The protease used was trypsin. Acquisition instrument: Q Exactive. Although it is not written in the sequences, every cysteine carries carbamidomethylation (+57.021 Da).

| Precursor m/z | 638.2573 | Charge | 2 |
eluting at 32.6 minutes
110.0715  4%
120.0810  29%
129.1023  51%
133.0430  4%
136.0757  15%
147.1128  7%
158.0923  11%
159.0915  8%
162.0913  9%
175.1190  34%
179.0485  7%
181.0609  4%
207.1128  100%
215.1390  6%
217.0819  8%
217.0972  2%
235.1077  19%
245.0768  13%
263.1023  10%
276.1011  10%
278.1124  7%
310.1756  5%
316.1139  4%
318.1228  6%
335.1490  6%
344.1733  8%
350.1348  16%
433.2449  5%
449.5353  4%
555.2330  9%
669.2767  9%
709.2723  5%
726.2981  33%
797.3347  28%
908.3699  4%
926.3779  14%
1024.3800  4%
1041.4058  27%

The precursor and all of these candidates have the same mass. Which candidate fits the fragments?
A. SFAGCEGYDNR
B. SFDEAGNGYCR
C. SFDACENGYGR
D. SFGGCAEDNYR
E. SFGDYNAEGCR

Option B: SFDEAGNGYCR. Count of matched b and y ions: 4 for A, 10 for B, 5 for C, 4 for D and 4 for E.

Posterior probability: 99%
Annotation: 120.0810 is immonium F; 133.0430 is immonium C(cam); 136.0757 is immonium Y; 158.0923 is y1-NH3+; 175.1190 is y1+; 207.1128 is a2+; 217.0819 is internal DE-CO; 217.0972 is b2-H2O+; 235.1077 is b2+; 245.0768 is internal DE; 263.1023 is internal FD; 316.1139 is internal DEA; 318.1228 is y2-NH3+; 335.1490 is y2+; 350.1348 is b3+; 555.2330 is y4+; 669.2767 is y5+; 709.2723 is y6-NH3+; 726.2981 is y6+; 797.3347 is y7+; 908.3699 is y8-H2O+; 926.3779 is y8+; 1024.3800 is y9-NH3+; 1041.4058 is y9+